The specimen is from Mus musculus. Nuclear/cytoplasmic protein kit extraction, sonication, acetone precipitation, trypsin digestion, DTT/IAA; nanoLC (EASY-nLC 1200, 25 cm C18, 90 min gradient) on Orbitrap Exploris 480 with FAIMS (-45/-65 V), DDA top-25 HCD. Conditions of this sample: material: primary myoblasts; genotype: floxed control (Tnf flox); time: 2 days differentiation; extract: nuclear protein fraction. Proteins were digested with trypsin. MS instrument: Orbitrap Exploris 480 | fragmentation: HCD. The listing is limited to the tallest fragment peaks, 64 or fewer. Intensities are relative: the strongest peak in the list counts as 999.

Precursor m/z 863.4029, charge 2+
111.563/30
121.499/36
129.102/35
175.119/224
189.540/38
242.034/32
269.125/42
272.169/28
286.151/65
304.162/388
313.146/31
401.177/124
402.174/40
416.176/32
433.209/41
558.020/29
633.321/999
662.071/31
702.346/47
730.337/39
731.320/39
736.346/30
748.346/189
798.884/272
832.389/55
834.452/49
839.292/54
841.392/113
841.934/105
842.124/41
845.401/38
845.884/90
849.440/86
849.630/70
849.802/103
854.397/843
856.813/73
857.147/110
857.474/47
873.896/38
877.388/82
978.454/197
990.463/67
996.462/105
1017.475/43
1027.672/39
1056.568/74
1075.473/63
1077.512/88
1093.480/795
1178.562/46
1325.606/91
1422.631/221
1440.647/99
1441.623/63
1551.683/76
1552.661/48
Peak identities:
y1 +R: 175.119
y2 +E: 304.162
y3 +E: 433.209
y5 +TV: 633.321
y6 +N(+0.98): 748.346
y7 +E: 877.388
y8 +L: 990.463
y9 +S: 1077.512
y10 +T: 1178.562
y11 +F: 1325.606
y12 +D: 1440.647
y13++ +R: 798.884
b2 +ER: 286.151
b3 +D: 401.177
b8: 978.454
b9 +N(+0.98): 1093.480
b12 +TVE: 1422.631
b13 +E: 1551.683
y3-NH3: 416.176
y6-H2O: 730.337
y6-NH3: 731.320
b2-NH3: 269.125
b7-NH3: 832.389
b9-H2O: 1075.473
parent-H2O++: 854.397
Candidates:
1) ERDFTSLEN(+0.98)TVEER [0.99]
Mods: deamidation on N9
Mass error: +3.4 ppm
Explained intensity: 74%
Backbone bonds with an ion: 12 of 13
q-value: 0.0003
Precursor neutral mass: 1724.791 Da
Residues whose order the peaks leave open: T10-V11